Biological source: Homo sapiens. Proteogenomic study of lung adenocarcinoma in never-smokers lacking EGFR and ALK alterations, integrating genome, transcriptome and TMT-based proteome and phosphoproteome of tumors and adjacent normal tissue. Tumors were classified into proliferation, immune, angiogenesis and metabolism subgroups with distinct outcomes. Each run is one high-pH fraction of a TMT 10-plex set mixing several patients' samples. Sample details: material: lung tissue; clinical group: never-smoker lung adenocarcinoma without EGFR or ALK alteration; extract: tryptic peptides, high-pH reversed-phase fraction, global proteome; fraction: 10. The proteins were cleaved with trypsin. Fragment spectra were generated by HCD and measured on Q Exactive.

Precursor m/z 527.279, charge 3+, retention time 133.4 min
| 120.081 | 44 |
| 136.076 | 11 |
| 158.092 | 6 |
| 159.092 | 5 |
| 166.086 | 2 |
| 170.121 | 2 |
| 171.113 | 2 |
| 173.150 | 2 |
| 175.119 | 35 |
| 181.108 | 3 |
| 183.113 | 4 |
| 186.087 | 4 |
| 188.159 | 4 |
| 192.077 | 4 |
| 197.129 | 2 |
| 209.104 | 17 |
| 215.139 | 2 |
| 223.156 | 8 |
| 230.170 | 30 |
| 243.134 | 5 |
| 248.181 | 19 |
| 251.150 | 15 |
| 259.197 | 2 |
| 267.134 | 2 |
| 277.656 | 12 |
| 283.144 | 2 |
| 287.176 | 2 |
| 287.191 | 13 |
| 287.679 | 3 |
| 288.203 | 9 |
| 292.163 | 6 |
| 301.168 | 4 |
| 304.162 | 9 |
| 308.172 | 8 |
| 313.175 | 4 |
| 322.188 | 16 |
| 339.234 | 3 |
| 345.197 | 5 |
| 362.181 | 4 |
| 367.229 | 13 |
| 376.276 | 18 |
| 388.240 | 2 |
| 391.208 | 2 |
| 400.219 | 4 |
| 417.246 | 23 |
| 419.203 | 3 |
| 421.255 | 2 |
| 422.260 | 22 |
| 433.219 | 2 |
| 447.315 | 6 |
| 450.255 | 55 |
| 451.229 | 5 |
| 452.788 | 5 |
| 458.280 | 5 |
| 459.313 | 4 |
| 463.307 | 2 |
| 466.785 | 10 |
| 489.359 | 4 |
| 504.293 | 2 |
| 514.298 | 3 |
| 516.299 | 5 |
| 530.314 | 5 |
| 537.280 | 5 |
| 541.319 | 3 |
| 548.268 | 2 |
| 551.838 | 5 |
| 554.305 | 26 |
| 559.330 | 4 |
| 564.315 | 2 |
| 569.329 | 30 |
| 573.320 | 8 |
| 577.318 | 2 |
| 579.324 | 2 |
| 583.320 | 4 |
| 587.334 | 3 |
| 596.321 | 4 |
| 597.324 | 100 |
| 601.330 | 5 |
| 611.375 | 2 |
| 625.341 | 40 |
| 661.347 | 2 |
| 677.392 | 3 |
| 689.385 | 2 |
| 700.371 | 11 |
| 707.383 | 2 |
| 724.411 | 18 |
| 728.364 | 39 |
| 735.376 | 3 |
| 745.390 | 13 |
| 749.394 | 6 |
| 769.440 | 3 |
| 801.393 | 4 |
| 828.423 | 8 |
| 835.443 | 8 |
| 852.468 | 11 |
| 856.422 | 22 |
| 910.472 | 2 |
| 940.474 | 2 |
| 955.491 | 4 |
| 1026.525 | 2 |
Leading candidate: (tmt)-GYFMQVAHLER (confidence 99%)
Formula: C69[13C]4H111N18[15N]O18S; Theoretical neutral mass: 1578.8180 Da; Bonds covered: 10 of 10; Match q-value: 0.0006; Source protein: ATP-dependent RNA helicase DHX15 (DHX15, O43143); Taxon: Homo sapiens; Peptide ends: one end was not made by the enzyme; Order taken from the database: none
Marked peaks: {"120.081": "Imm-F", "136.076": "Imm-Y", "158.092": "y1-NH3", "171.113": "internal-VA", "175.119": "y1", "181.108": "internal-AH-CO", "209.104": "internal-AH", "215.139": "internal-LE-CO", "223.156": "internal-HL-CO", "230.170": "cleaved tag", "243.134": "internal-LE", "251.150": "internal-HL", "259.197": "a1", "277.656": "y4++", "287.191": "b1", "304.162": "y2", "308.172": "internal-VAH", "313.175": "y5++", "322.188": "internal-AHL", "400.219": "y3-NH3", "417.246": "y3", "421.255": "internal-VAHL", "422.260": "a2", "450.255": "b2", "451.229": "internal-AHLE", "537.280": "y4-NH3", "554.305": "y4", "569.329": "a3", "597.324": "b3", "625.341": "y5", "700.371": "a4", "707.383": "y6-NH3", "724.411": "y6", "728.364": "b4", "828.423": "a5", "835.443": "y7-NH3", "852.468": "y7", "856.422": "b5", "955.491": "b6", "1026.525": "b7"}